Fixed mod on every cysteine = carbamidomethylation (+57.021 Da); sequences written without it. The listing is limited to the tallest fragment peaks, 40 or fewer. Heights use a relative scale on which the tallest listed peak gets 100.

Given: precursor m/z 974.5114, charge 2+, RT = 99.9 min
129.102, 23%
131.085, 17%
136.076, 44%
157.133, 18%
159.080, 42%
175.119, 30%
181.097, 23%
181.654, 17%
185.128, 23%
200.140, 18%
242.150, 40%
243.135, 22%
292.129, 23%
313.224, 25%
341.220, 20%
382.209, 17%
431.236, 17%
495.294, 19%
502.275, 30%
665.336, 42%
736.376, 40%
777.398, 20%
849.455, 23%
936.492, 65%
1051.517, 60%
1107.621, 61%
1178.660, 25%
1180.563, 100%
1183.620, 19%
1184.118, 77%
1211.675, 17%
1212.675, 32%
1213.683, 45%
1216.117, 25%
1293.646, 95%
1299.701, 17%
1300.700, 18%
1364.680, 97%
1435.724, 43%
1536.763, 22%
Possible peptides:
1. ALGVATAALEDSLAYAQQR [0.99]
Modified residues: none
Molecular formula: C84H138N24O29
Error: +1.1 ppm
Matched intensity: 62%
Backbone bonds with an ion: 16 of 18
Protein's organism: Mycobacterium tuberculosis
Precursor neutral mass: 1947.008 Da
Stretches of unproven order: A1-L2
What each peak is:
- 1180.563: y10
- 1364.680: y12
- 1293.646: y11
- 936.492: y8
- 1051.517: y9
- 136.076: imm Y
- 1435.724: y13
- 665.336: y5
- 736.376: y6
- 242.150: b3
- 175.119: y1
- 502.275: y4
- 313.224: a4
- 185.128: b2
- 849.455: y7
- 1536.763: y14
- 243.135: internal-LE
- 341.220: b4
- 495.294: b6-H2O
- 157.133: a2
- 431.236: y3

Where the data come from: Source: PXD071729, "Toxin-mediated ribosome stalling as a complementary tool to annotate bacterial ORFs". Source organism: Mycobacterium tuberculosis H37Rv. For digestion, trypsin was used. The measurements were made on Orbitrap Eclipse.